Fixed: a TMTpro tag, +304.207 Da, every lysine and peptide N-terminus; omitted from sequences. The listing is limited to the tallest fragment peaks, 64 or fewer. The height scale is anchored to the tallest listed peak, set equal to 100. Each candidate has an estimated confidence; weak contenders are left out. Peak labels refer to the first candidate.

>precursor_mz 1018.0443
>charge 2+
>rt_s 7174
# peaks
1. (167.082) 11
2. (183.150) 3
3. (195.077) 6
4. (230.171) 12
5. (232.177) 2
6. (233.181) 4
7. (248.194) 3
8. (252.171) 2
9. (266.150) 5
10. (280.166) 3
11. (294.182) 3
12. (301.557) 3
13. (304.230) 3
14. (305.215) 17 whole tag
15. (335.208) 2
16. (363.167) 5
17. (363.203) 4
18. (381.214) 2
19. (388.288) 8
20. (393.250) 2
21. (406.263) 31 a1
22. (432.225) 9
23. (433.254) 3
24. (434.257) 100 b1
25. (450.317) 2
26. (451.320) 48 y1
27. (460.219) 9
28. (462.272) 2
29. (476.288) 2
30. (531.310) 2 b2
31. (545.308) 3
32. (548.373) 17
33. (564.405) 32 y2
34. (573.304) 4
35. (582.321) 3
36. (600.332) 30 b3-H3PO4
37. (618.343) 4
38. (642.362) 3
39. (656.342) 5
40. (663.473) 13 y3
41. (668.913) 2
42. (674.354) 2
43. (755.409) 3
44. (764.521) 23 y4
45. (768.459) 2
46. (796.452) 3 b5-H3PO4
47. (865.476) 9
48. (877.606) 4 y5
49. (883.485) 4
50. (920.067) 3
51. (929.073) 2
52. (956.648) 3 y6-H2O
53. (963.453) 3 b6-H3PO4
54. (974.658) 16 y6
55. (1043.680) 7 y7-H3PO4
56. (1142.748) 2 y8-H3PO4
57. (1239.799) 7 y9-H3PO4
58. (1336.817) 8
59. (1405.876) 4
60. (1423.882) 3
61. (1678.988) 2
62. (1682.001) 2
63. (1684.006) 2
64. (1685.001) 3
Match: EPS(ph)PVS(ph)PITVLK (confidence 99%)
Modifications: phosphorylation on S3 and phosphorylation on S6; Intensity explained: 63%; Backbone bonds with an ion: 8 of 11; Source protein: Neuronal acetylcholine receptor subunit alpha-4 (Chrna4, O70174); Residues: 538-549; Taxon: Mus musculus; Residues the ladder does not order: S3-S6

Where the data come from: The biological source of the sample is Mus musculus. Sample conditions: material: brain. Proteins were digested with trypsin. Peptides were fragmented with HCD and the spectra were recorded on Q Exactive HF.